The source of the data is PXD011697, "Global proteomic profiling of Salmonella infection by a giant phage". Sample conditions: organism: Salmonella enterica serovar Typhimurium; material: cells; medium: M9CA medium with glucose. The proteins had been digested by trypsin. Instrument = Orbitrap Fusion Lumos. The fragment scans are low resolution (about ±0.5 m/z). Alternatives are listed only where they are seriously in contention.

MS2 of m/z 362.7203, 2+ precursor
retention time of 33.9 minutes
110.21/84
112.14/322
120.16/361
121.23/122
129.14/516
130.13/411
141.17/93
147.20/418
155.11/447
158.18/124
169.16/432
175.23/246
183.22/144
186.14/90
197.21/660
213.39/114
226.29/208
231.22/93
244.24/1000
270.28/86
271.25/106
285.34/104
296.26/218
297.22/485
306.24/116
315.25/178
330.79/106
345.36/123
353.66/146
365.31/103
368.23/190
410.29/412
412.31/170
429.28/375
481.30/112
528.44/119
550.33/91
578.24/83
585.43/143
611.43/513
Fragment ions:
* 147.20 = y1
* 244.24 = y2
* 315.25 = y3
* 429.28 = y4
* 528.44 = y5
* 585.43 = y6
* 197.21 = b2
* 296.26 = b3
* 410.29 = b4
* 481.30 = b5
* 129.14 = y1-H2O
* 226.29 = y2-H2O
* 297.22 = y3-H2O
* 412.31 = y4-NH3
* 112.14 = a1
* 169.16 = a2
* 353.66 = precursor-H2O++
Candidate: [Delta:H(2)C(2)]-IGVNAPK, probability 90%
Modifications: an acetaldehyde adduct on the N-terminus
Calculated monoisotopic mass: 723.4279 Da
Precursor mass error: -2.6 ppm
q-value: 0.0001
Measured neutral mass: 723.426 Da